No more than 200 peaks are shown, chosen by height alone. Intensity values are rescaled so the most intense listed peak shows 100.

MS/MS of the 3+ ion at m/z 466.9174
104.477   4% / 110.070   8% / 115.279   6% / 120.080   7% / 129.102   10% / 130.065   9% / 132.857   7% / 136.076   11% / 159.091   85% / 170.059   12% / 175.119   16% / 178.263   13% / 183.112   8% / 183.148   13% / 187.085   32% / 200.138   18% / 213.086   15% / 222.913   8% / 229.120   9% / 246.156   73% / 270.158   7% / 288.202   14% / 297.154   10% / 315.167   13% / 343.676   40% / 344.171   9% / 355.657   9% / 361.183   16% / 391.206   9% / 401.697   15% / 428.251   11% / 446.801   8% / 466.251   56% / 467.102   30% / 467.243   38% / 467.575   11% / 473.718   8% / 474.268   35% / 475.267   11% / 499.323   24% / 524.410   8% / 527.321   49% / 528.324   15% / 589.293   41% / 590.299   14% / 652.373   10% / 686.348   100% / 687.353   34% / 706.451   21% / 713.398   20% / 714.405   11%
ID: KADIVWPDLDAR
Match confidence: 99%
PTMs: none
Elemental formula: C63H99N17O19
Mass error: +0.0 ppm
Explained intensity: 63%
Bonds covered: 10 of 11
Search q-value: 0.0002
Order not fixed by the main ion series: K1-A2
Interpreted peaks:
175.119	y1
246.156	y2
361.183	y3
474.268	y4
589.293	y5
686.348	y6
343.676	y6++
200.138	b2
315.167	b3
428.251	b4
527.321	b5
713.398	b6
183.112	b2-NH3
297.154	b3-H2O
499.323	a5
213.086	int. PD
229.120	int. DI
159.091	Imm-W
475.267	y4 13C
528.324	b5 13C
590.299	y5 13C
687.353	y6 13C
714.405	b6 13C

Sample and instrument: Sample conditions: organism: Saccharomyces cerevisiae. Cleaved with trypsin. Fragment ions were generated by HCD.